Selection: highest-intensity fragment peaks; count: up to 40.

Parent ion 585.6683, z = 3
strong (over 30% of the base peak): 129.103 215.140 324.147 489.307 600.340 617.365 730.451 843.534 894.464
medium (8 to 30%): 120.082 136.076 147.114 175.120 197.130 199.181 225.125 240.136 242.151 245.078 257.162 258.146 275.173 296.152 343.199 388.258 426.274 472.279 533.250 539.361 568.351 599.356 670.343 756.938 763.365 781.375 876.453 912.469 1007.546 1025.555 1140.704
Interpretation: ELDEKPSILIQTLQK
How sure: confident, 99%
Source protein: ATP-sensitive inward rectifier potassium channel 8 (KCNJ8, Q15842)
Protein's organism: Homo sapiens
Order not shown by the fragments: E1-L2, D3-K5, P6-I8
Ions assigned: 129.10: y(1)-H2O, 147.11: y(1), 215.14: a(2), 225.13: b(2)-H2O, 242.15: int(IQ), 245.08: int(DE), 257.16: y(2)-H2O, 258.15: y(2)-NH3, 275.17: y(2), 343.20: int(IQT), 388.26: y(3), 426.27: int(KPSI), 472.28: y(4)-NH3, 489.31: y(4), 599.36: y(5)-H2O, 600.34: y(5)-NH3, 617.37: y(5), 730.45: y(6), 756.94: y(13)++, 781.38: b(7)-H2O, 843.53: y(7), 894.46: b(8)-H2O, 912.47: b(8), 1007.55: b(9)-H2O, 1025.56: b(9), 1140.70: y(10)

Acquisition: Sample source (organism): Homo sapiens. The digest was prepared with trypsin. Fragmentation = HCD.